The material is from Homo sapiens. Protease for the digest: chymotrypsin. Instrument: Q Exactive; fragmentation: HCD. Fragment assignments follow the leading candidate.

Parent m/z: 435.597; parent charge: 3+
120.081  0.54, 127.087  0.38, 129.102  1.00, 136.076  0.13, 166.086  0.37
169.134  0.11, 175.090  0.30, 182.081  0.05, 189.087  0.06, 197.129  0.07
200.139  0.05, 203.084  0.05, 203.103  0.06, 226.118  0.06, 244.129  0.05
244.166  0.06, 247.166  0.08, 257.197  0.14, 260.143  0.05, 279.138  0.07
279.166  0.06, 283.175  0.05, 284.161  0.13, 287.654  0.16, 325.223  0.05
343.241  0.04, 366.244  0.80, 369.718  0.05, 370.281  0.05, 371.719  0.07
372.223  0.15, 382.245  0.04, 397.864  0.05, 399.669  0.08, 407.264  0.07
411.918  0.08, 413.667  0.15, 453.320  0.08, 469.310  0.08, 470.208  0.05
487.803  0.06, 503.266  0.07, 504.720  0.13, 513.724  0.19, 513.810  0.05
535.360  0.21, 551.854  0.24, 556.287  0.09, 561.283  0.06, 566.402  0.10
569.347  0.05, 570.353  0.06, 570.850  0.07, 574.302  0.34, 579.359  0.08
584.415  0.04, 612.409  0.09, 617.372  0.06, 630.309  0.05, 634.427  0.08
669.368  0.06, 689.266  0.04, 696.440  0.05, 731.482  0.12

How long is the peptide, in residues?
11 residues.

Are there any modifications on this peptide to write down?
No.

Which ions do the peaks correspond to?
mz,ion
166.086,y1 +F
279.166,y2 +I
407.264,y3 +K
535.360,y4 +K
634.427,y5 +V
731.482,y6 +P
366.244,y6^2
487.803,y8^2 +KD
551.854,y9^2 +K
617.372,y10^2 +M
411.918,y10^3
203.084,b2 +AM
574.302,b5 +KKD
287.654,b5^2
513.810,b9^2
570.353,b10^2 +I
556.287,b5-H2O
279.138,b5-NH3^2
175.090,a2
169.134,internal-PV-CO
197.129,internal-PV
244.129,internal-KD
257.197,internal-KK
260.143,internal-MK
325.223,internal-PVK
370.281,internal-KKI
372.223,internal-KKD
453.320,internal-PVKK
503.266,internal-MKKD
566.402,internal-PVKKI
120.081,imm(F)
570.850,b10^2 isotope

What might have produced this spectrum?
AMKKDPVKKIF (confident, 99%)